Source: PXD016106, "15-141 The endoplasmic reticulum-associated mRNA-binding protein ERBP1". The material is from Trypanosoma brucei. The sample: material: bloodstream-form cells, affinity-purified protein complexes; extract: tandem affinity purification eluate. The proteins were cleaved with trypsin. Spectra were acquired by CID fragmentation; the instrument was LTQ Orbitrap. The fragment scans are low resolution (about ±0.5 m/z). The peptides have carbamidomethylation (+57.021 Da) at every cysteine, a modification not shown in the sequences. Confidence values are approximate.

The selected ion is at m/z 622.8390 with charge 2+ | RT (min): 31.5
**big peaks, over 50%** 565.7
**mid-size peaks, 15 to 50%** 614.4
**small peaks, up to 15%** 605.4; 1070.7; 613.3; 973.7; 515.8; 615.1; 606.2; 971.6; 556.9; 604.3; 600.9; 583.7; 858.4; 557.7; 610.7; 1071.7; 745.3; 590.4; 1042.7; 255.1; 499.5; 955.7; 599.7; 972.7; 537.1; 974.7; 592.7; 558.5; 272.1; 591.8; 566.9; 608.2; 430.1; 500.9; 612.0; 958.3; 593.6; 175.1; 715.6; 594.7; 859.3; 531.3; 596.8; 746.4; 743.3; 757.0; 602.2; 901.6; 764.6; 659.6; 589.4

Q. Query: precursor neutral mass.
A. The m/z less the proton mass (1.00728), all multiplied by 2, is 1243.663 Da.

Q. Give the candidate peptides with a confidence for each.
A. DRGSNSQLLVR (99%)

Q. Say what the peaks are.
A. [(973.7, "y9+"), (565.7, "y10++"), (745.3, "b7+"), (858.4, "b8+"), (971.6, "b9+"), (1070.7, "b10+"), (255.1, "b2-NH3+"), (1042.7, "a10+"), (746.4, "b7+ isotope"), (859.3, "b8+ isotope"), (972.7, "b9+ isotope"), (974.7, "y9+ isotope"), (1071.7, "b10+ isotope")]

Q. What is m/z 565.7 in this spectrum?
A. The peak at m/z 565.7 is assigned to y10++, which represents the last 10 residues (RGSNSQLLVR), charge 2+.

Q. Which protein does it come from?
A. Kinesin-like protein (Tb10.61.1750, Q388B7), residues 454 to 464.

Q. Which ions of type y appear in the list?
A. y9 and y10.